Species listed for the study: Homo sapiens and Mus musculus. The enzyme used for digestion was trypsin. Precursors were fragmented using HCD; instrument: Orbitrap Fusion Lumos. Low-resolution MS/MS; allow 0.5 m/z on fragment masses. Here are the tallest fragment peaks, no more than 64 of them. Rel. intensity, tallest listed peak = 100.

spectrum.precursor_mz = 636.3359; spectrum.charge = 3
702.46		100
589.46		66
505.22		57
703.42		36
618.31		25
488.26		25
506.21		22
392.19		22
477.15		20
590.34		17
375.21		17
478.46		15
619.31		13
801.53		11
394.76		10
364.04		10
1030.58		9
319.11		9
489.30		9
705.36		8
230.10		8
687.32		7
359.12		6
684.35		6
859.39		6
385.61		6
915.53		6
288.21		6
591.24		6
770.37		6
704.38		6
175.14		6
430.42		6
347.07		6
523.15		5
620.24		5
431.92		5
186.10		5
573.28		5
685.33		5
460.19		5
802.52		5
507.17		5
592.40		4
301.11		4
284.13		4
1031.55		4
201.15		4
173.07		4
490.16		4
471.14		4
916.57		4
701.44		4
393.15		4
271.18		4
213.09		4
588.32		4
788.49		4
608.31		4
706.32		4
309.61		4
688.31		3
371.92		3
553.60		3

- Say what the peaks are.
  {"y1": 175.14, "y2": 288.21, "y3": 375.21, "y4": 488.26, "y5": 589.46, "y6": 702.46, "y7": 801.53, "y8": 915.53, "y9": 1030.58, "b2": 392.19, "b3": 505.22, "b4": 618.31, "b5": 705.36, "y2-NH3": 271.18, "b5-H2O": 687.32, "b7-H2O": 859.39, "a1": 201.15, "a3": 477.15, "b2 13C": 393.15, "y4 13C": 489.30, "b3 13C": 506.21, "b4 13C": 619.31, "b5-H2O 13C": 688.31, "y6 13C": 703.42, "b5 13C": 706.32, "y7 13C": 802.52, "y8 13C": 916.57, "y9 13C": 1031.55}

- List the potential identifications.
  C[+125.0477]YILSTADNVLTLSLR
Estimated confidence: 99%
Other possibilities: none in contention

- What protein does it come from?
  Protein RRP5 homolog (PDCD11, Q14690, Homo sapiens), residues 1283 to 1298.

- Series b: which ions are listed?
  b2, b3, b4 and b5.

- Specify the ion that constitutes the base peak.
  The ion y6 accounts for m/z 702.46: the last 6 residues (LTLSLR), charge 1+.